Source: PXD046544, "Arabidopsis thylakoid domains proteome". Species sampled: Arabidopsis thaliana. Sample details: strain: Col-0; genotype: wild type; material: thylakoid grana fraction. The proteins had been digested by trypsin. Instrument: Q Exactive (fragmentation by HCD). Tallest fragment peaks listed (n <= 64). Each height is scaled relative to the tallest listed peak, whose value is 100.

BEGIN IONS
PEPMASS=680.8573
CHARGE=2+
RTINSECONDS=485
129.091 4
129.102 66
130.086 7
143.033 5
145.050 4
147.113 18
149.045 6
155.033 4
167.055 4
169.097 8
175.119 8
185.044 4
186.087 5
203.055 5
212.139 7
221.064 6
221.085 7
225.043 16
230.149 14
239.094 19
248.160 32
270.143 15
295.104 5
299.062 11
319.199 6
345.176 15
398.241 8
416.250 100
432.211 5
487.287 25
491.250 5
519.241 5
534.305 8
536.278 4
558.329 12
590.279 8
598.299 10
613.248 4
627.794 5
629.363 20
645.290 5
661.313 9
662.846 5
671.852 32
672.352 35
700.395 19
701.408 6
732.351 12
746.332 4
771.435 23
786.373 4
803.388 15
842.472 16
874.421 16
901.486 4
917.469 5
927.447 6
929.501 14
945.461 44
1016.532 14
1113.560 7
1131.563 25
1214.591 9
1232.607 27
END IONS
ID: KTDSSAAAAAAPATK [99%]
Modifications: none; Formula: C56H97N17O22; Calculated monoisotopic mass: 1359.6994 Da; Precursor mass error: +0.5 ppm; Matched intensity: 80%; Backbone bonds with an ion: 14 of 14; Taxon: Arabidopsis thaliana; Peptide ends: one end was not made by the enzyme
Assigned peaks: 129.102: y1-H2O, 130.086: y1-NH3, 147.113: y1, 169.097: internal AP, 212.139: b2-H2O, 230.149: b2, 248.160: y2, 270.143: internal PAT, 319.199: y3, 345.176: b3, 398.241: y4-H2O, 416.250: y4, 432.211: b4, 487.287: y5, 519.241: b5, 558.329: y6, 590.279: b6, 629.363: y7, 661.313: b7, 671.852: precursor-H2O²⁺, 672.352: precursor-H2O²⁺ 13C, 700.395: y8, 732.351: b8, 771.435: y9, 803.388: b9, 842.472: y10, 874.421: b10, 917.469: a11, 927.447: b11-H2O, 929.501: y11, 945.461: b11, 1016.532: y12, 1113.560: b13, 1131.563: y13, 1214.591: b14, 1232.607: y14